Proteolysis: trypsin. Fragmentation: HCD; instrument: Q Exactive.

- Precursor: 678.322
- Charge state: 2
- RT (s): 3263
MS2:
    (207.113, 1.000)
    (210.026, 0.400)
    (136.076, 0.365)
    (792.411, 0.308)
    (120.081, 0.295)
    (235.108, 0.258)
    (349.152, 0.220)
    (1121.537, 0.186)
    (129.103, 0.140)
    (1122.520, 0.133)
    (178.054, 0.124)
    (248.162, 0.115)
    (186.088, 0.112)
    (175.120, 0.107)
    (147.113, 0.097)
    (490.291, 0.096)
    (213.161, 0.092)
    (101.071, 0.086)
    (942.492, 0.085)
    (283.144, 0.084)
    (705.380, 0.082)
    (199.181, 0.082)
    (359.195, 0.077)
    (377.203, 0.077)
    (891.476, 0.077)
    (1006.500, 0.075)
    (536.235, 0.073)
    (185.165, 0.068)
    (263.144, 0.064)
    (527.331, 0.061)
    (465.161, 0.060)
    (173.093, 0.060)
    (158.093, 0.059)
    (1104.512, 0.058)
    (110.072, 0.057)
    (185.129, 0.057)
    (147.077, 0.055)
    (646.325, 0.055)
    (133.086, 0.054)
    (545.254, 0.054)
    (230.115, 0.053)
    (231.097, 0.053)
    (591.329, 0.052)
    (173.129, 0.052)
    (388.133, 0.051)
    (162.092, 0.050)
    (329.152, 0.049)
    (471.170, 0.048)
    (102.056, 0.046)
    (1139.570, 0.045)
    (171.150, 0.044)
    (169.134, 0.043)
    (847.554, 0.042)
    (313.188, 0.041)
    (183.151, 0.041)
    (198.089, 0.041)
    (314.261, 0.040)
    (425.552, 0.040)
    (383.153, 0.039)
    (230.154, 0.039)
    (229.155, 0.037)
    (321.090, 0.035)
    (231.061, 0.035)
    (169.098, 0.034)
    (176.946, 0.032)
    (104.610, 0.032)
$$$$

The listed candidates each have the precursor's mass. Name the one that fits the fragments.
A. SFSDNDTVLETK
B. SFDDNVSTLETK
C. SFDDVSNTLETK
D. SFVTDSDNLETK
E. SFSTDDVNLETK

Candidate C: SFDDVSNTLETK. Matches among the b and y ions: 6 for A, 10 for B, 12 for C, 6 for D and 6 for E.

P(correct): 0.99
Peak labels:
  147.113 y1 +K
  248.162 y2 +T
  377.203 y3 +E
  490.291 y4 +L
  591.329 y5 +T
  705.380 y6 +N
  792.411 y7 +S
  891.476 y8 +V
  1006.500 y9 +D
  1121.537 y10 +D
  235.108 b2 +SF
  465.161 b4 +DD
  129.103 y1-H2O
  230.154 y2-H2O
  359.195 y3-H2O
  1104.512 y10-NH3
  207.113 a2
  231.061 int DD
  231.097 int ET
  102.056 immonium E
  120.081 immonium F